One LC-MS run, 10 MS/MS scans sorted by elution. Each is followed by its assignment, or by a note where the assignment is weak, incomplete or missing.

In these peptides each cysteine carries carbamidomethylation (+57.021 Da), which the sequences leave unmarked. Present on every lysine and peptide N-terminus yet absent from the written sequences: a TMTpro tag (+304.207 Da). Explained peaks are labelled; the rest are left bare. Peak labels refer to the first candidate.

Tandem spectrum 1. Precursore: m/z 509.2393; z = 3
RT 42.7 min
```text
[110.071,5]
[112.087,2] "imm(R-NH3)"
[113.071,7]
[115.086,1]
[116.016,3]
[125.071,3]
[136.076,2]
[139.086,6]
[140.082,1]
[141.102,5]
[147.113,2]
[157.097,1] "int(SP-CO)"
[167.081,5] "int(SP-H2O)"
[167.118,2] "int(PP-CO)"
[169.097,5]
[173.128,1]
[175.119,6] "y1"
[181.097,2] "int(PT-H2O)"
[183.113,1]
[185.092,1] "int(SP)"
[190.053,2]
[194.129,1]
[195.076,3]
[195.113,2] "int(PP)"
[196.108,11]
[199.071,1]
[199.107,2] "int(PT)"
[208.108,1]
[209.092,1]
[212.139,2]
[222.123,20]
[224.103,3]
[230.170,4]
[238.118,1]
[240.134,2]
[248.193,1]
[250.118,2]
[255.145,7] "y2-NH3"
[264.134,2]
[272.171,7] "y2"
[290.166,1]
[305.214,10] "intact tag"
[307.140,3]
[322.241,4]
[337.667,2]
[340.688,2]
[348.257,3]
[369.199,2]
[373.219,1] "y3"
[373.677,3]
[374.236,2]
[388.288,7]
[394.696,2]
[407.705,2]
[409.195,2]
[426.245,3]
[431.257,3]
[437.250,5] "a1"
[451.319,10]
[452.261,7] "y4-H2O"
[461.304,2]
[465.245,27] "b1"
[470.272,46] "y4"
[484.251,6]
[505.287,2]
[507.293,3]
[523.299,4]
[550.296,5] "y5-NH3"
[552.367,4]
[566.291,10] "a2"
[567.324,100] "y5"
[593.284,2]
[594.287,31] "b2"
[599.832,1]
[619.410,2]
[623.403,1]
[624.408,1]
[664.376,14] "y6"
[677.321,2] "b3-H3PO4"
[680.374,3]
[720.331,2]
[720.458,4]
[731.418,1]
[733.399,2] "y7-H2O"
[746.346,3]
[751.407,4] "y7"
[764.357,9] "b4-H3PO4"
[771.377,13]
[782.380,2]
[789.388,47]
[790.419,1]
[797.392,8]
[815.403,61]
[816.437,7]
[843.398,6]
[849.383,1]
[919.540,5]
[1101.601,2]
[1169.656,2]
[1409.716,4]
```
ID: CET(+79.97)SPPPTPR (medium, 70%) or CETS(+79.97)PPPTPR (very low, 30%)
The doubt is over which residue is modified.

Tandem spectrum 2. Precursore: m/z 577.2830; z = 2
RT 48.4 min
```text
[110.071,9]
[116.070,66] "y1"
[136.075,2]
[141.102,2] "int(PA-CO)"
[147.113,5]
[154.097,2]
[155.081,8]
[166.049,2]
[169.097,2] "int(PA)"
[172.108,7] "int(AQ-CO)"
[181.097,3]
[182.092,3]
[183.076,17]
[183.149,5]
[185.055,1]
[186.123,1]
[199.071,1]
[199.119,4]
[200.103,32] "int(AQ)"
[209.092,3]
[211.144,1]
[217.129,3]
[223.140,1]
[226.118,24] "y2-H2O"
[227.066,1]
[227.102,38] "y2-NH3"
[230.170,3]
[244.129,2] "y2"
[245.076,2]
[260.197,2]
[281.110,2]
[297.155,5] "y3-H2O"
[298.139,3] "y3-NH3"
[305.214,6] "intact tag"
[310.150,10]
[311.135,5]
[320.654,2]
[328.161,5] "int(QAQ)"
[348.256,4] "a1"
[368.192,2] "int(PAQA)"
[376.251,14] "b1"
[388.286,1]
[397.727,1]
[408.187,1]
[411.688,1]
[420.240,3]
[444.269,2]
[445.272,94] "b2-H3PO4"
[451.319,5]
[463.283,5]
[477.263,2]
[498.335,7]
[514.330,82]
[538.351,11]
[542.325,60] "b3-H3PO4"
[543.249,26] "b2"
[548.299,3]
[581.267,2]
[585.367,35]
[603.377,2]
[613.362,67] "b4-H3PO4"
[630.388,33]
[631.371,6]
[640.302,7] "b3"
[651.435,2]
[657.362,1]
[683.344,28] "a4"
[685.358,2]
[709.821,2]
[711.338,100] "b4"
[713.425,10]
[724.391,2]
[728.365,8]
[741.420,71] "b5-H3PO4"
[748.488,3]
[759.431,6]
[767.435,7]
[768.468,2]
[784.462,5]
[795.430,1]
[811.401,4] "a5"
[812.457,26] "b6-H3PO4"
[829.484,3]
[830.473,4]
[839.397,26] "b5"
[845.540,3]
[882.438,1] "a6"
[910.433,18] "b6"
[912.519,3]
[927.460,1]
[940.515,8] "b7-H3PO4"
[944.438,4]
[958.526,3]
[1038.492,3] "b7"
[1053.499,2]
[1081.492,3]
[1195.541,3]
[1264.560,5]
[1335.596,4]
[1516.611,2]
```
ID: AS(+79.97)PAQAQP (high, 99%)

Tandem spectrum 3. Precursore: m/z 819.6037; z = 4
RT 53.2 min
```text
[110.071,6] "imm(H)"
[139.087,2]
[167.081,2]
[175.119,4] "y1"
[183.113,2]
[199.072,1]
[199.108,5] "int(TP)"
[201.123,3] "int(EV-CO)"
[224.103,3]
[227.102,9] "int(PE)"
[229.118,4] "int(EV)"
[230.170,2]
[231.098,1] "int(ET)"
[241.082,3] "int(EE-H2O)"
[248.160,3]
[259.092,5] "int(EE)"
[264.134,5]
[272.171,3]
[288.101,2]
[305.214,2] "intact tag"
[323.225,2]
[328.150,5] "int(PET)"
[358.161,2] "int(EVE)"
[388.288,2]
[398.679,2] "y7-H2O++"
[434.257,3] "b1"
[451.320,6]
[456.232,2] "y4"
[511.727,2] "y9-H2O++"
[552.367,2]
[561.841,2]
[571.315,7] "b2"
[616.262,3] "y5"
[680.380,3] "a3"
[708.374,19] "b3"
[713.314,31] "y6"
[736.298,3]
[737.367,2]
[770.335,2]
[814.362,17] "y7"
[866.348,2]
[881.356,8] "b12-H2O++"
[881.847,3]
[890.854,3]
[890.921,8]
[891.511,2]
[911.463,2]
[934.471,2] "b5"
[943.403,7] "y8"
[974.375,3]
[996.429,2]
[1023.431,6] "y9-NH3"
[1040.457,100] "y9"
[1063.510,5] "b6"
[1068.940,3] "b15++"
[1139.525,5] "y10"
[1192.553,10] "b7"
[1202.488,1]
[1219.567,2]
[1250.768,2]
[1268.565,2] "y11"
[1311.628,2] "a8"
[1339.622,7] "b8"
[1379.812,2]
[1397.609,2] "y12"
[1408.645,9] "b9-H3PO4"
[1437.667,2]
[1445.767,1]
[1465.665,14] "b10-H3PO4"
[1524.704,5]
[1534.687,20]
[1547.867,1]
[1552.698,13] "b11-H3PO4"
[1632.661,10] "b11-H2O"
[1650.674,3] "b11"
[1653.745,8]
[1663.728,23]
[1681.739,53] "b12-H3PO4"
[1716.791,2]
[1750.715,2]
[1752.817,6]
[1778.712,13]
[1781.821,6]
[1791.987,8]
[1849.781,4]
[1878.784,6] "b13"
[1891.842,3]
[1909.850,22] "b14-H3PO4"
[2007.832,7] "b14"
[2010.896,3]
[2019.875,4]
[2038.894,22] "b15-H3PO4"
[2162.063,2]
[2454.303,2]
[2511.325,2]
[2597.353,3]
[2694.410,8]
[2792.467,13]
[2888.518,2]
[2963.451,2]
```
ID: EHHPEEEFS(+79.97)GSEVEEVPETPCGSHR (medium, 65%) or EHHPEEEFSGS(+79.97)EVEEVPETPCGSHR (very low, 30%)
The doubt is over which residue is modified.

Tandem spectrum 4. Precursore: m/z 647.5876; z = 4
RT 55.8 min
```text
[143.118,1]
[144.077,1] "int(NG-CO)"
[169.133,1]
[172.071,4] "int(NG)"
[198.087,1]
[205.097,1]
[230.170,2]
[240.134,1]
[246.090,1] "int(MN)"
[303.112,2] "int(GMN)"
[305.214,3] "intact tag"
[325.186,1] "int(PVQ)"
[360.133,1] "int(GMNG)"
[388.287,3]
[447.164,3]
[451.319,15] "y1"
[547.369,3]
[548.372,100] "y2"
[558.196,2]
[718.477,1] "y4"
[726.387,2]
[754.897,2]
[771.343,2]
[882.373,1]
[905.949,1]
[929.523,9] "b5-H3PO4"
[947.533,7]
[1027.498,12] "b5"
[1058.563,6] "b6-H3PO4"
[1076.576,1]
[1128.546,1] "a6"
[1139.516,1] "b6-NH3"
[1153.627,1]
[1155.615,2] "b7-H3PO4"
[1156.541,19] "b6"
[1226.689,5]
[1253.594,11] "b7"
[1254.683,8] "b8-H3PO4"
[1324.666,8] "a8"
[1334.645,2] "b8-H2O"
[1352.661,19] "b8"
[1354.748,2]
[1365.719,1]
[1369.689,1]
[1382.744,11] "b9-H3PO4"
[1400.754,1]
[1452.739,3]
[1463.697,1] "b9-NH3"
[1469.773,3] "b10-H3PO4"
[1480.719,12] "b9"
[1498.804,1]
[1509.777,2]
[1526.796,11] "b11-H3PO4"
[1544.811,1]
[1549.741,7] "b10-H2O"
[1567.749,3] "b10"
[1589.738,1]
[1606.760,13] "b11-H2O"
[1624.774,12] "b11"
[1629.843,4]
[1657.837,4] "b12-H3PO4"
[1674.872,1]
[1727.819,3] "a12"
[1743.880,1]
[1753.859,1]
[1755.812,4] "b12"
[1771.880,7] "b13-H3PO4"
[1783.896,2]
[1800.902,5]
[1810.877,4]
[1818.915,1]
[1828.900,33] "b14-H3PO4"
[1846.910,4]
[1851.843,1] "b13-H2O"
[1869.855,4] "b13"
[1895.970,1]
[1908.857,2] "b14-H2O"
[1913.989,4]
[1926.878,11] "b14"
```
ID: RRS(+79.97)QDEPVQSGMNGIPK (high, 99%)

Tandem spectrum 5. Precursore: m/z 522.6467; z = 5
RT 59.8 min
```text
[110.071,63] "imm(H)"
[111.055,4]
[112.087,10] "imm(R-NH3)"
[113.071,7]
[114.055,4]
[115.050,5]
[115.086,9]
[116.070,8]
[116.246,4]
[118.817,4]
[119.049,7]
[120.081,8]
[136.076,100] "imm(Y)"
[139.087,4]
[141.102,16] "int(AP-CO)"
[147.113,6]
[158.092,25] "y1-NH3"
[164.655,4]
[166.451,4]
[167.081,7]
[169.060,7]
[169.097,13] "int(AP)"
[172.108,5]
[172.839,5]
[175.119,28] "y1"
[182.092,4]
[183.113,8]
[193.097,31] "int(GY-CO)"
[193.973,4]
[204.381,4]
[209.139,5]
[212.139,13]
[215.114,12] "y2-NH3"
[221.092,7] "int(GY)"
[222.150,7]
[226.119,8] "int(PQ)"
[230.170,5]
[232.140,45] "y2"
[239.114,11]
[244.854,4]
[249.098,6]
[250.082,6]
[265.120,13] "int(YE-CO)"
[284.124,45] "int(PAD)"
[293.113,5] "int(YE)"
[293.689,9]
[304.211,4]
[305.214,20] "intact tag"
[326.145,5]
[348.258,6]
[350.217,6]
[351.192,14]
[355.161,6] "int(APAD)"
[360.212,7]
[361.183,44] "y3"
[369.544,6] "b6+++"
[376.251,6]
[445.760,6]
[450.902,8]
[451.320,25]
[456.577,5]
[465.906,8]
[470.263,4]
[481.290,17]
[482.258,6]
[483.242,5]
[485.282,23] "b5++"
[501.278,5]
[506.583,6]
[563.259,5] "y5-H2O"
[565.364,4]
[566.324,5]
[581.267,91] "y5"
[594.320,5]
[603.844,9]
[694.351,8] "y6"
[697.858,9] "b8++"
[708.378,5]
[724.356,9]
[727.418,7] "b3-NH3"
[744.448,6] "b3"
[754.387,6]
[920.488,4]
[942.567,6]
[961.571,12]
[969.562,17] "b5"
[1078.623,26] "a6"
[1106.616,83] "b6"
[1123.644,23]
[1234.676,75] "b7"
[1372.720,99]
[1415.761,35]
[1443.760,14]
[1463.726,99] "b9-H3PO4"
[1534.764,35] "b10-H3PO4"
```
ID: RPWPQHQCS(+79.97)APADLGYEGR (high, 99%)

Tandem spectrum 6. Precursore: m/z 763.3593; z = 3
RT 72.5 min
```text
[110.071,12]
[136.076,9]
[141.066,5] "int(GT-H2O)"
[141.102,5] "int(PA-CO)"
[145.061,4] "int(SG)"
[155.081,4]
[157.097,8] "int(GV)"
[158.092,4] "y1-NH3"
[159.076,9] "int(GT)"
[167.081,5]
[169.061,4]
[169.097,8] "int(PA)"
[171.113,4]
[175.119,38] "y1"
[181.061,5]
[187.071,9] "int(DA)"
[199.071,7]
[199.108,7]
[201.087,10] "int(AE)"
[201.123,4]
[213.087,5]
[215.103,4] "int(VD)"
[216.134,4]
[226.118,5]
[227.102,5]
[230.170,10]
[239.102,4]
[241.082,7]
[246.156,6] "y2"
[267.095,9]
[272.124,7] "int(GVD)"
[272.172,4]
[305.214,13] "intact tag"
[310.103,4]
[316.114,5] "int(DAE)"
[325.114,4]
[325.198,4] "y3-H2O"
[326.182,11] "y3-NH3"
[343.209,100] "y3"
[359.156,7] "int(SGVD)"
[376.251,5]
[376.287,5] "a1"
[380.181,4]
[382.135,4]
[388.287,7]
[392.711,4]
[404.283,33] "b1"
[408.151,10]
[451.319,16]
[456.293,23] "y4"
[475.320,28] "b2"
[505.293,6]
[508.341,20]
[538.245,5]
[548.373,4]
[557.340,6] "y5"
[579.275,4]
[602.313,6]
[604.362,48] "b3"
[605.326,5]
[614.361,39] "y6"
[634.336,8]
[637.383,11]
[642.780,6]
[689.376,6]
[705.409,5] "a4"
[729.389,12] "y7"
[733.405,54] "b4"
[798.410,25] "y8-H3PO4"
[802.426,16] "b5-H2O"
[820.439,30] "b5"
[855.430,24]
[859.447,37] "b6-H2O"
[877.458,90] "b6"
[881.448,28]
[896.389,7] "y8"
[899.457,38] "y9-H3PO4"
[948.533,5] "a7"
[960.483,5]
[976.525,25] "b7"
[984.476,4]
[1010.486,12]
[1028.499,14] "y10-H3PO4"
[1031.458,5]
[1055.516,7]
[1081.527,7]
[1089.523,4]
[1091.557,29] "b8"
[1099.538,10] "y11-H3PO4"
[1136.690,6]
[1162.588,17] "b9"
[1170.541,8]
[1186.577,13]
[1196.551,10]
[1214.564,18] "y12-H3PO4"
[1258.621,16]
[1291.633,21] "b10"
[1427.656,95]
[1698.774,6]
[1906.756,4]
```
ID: VAEESGVDAETS(+79.97)DGTLPAR (high, 99%)

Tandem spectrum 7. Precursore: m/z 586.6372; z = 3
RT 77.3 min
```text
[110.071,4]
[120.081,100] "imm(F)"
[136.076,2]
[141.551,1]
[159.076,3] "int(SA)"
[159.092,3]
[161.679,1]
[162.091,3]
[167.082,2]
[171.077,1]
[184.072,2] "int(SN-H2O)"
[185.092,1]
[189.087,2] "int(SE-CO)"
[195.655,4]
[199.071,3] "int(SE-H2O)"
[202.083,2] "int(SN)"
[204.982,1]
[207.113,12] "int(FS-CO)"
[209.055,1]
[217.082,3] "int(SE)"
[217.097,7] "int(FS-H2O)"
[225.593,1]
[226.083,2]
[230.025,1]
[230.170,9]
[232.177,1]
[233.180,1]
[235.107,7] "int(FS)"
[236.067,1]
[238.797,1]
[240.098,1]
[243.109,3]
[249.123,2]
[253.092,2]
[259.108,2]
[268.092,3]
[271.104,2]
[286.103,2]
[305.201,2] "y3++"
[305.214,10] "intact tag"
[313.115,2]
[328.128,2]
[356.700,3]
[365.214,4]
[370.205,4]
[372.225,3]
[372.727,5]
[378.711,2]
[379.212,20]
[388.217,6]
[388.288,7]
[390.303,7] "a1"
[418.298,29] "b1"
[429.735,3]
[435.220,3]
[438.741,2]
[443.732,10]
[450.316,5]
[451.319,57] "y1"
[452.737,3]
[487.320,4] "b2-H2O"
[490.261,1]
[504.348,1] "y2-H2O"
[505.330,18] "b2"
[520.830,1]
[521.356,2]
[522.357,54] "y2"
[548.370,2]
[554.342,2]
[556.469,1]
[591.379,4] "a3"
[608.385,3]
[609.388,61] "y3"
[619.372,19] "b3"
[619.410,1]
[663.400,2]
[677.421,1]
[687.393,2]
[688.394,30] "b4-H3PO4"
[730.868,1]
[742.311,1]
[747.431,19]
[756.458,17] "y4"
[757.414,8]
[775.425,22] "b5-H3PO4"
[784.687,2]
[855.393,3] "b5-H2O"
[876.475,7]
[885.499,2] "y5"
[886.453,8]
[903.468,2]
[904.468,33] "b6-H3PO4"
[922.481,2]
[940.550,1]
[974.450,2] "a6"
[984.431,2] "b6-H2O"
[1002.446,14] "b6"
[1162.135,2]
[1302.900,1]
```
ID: ISNS(+79.97)SEFSAK (fairly high, 90%) or ISNSS(+79.97)EFSAK (very low, 10%)
The doubt is over which residue is modified.

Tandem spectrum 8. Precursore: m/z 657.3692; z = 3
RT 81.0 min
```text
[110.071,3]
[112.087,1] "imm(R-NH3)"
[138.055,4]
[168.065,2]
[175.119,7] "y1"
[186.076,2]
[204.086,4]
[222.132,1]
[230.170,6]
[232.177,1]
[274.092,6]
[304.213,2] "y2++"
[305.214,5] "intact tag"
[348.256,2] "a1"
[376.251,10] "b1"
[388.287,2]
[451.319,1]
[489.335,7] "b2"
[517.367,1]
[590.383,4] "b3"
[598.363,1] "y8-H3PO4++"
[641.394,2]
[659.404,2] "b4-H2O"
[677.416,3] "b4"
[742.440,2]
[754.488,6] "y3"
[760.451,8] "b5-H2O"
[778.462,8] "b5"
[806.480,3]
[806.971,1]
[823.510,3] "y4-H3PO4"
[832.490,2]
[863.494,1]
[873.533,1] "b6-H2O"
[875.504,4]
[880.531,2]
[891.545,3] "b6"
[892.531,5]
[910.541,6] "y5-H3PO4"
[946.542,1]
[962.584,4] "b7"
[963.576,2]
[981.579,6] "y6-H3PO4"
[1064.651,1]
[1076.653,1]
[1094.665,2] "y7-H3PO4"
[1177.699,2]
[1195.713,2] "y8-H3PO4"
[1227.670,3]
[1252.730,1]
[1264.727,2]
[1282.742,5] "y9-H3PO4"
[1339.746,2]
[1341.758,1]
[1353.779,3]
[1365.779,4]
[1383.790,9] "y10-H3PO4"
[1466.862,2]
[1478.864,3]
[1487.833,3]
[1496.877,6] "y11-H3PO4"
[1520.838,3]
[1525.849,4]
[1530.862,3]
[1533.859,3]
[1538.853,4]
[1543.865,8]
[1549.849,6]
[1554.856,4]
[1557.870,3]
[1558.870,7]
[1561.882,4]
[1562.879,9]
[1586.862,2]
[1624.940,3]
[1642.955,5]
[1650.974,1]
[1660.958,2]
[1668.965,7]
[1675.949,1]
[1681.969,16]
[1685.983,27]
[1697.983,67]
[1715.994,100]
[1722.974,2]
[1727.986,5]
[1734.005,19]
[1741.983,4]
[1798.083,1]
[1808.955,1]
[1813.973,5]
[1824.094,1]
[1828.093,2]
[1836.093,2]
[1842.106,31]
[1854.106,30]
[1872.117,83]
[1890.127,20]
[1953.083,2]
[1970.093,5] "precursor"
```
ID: AITSTLASS(+79.97)FKR (medium, 75%) or AITSTLAS(+79.97)SFKR (very low, 20%)
The doubt is over which residue is modified.

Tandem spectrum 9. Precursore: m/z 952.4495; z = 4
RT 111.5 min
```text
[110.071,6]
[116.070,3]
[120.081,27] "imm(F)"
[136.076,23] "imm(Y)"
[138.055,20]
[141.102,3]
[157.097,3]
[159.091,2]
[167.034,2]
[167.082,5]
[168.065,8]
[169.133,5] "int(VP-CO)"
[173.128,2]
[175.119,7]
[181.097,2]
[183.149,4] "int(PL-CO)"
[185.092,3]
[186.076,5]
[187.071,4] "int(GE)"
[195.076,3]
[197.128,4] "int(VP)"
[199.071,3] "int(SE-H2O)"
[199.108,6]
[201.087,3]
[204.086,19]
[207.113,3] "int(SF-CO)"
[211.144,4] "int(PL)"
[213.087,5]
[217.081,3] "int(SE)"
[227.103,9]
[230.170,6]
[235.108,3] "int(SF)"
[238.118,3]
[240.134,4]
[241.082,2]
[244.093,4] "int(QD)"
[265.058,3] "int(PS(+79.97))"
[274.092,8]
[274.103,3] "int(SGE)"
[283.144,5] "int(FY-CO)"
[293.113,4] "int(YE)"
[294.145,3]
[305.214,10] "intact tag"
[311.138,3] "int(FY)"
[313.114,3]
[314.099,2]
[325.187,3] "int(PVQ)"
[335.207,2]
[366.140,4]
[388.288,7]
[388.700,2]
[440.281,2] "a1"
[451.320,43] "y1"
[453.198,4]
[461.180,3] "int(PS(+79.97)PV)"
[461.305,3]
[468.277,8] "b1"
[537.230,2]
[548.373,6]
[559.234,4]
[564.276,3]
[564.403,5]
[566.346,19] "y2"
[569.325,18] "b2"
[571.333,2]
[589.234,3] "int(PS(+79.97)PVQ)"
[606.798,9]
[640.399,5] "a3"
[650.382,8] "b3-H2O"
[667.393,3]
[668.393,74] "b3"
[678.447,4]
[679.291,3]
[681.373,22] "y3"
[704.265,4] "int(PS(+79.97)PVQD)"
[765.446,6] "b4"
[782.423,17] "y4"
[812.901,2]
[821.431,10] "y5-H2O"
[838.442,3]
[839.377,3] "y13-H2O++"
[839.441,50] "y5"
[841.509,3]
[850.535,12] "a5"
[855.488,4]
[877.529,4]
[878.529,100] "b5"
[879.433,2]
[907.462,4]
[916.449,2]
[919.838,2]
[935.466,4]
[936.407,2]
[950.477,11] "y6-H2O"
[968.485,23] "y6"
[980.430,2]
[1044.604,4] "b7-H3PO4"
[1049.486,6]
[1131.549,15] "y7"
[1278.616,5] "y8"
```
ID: YTVPLPS(+79.97)PVQDSENLSGESGSFYEGTDDK (fairly high, 95%)

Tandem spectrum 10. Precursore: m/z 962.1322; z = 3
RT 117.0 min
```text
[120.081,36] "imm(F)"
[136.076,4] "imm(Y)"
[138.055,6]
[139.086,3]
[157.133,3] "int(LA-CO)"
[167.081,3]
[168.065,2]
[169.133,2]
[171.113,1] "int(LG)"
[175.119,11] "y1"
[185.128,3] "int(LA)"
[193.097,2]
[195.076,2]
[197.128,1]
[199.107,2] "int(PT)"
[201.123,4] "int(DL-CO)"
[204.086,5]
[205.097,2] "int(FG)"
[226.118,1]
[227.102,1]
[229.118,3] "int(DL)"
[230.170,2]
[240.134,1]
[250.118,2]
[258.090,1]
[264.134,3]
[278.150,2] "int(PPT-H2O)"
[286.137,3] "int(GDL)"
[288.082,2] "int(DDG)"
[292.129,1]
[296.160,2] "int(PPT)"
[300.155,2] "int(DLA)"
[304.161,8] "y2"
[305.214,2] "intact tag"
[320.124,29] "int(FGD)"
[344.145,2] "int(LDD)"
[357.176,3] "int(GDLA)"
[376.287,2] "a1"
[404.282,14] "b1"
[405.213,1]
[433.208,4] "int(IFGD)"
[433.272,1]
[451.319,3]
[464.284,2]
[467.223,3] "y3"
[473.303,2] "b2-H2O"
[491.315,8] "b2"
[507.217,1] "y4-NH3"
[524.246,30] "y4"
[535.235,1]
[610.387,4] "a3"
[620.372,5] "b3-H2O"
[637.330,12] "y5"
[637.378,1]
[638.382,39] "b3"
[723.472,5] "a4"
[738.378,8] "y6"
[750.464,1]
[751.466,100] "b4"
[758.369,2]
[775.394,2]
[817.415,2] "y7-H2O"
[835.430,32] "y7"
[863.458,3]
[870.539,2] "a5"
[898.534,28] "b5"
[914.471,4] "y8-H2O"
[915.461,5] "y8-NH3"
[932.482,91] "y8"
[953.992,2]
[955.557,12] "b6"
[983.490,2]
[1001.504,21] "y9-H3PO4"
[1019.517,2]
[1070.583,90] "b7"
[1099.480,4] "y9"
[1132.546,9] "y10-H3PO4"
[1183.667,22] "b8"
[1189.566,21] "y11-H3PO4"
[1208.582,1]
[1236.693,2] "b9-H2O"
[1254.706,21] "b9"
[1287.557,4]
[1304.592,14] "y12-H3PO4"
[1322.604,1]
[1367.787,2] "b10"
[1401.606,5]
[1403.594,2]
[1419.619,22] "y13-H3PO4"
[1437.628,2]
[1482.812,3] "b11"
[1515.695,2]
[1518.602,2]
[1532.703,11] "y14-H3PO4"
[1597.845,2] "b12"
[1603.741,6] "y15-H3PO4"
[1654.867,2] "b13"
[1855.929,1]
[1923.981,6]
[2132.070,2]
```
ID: VSFIFGDLALDDGMS(+79.97)PPTLGYER (high, 99%)

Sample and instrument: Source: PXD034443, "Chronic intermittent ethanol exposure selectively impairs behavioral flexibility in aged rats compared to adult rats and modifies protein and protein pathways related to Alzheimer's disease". Source species: Rattus norvegicus. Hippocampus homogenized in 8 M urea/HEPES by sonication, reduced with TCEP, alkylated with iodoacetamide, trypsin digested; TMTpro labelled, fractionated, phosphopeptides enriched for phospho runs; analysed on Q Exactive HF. Sample conditions: material: hippocampus; time: young adult (8 weeks old at start); extract: phosphopeptide enrichment; tmt mix: ethanol gavage and water gavage rats; fraction: 3. Peptides were generated by digestion with trypsin. Note that the instrument was Q Exactive HF.